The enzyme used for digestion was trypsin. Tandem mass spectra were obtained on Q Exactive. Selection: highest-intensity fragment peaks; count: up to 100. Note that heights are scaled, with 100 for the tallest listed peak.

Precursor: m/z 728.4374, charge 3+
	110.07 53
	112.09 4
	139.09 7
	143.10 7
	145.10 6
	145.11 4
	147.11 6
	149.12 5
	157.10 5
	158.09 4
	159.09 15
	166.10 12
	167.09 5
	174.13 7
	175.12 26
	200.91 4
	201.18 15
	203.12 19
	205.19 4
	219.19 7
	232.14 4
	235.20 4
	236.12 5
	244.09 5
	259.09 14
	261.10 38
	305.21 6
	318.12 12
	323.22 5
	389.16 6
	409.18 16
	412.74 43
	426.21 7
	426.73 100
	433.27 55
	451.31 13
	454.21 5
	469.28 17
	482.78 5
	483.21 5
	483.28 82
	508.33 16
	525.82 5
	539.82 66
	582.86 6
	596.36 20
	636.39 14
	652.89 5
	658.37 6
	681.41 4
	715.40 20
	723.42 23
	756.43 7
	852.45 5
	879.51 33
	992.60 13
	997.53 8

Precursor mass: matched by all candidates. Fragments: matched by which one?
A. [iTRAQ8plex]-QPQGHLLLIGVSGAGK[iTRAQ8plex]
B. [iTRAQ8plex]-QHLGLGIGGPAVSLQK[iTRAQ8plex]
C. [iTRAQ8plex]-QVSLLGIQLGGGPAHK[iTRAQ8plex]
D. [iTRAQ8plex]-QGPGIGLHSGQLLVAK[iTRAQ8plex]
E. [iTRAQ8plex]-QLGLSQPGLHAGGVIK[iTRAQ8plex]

Pick A, [iTRAQ8plex]-QPQGHLLLIGVSGAGK[iTRAQ8plex]. Looking at matched b and y ions, we get 16 for A, 2 for B, 2 for C, 2 for D and 2 for E.

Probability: 99%
Ion assignments:
| m/z | ion |
|---|---|
| 110.07 | imm H |
| 157.10 | internal GV |
| 305.21 | whole tag |
| 426.73 | b5 2+ |
| 433.27 | b1 |
| 451.31 | y1 |
| 483.28 | b6 2+ |
| 508.33 | y2 |
| 539.82 | b7 2+ |
| 596.36 | b8 2+ |
| 636.39 | y4 |
| 652.89 | b9 2+ |
| 658.37 | b3 |
| 681.41 | b10 2+ |
| 715.40 | b4 |
| 723.42 | y5 |
| 852.45 | b5 |
| 879.51 | y7 |
| 992.60 | y8 |